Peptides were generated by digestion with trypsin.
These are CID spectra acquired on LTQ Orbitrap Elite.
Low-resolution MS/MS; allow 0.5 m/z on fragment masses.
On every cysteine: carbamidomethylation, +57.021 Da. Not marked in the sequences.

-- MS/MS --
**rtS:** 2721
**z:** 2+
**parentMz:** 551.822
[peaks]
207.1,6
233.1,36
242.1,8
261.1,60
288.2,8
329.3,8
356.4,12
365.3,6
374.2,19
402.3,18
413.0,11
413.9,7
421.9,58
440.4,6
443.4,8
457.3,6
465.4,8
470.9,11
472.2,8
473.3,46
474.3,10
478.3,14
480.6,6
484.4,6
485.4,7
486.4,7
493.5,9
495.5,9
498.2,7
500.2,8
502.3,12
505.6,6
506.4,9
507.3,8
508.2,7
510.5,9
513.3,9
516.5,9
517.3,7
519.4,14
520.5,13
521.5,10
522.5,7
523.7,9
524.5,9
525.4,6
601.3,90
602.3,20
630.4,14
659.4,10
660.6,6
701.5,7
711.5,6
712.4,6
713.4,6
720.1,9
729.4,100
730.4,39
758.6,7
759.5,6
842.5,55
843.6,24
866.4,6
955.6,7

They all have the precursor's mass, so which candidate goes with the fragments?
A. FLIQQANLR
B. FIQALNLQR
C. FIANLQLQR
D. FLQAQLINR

Answer: A
The matched b and y ions number 15 for A, 5 for B, 6 for C and 7 for D.

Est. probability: 99%
Annotated peaks: 729.4: y6, 601.3: y5, 261.1: b2, 421.9: y7 2+, 842.5: y7, 473.3: y4, 730.4: y6 M+1, 233.1: a2, 843.6: y7 M+1, 602.3: y5 M+1, 374.2: b3, 402.3: y3, 630.4: b5, 478.3: y8 2+, 502.3: b4, 474.3: y4 M+1, 288.2: y2, 701.5: b6, 955.6: y8, 485.4: b4-NH3, 365.3: y6 2+, 712.4: y6-NH3, 484.4: b4-H2O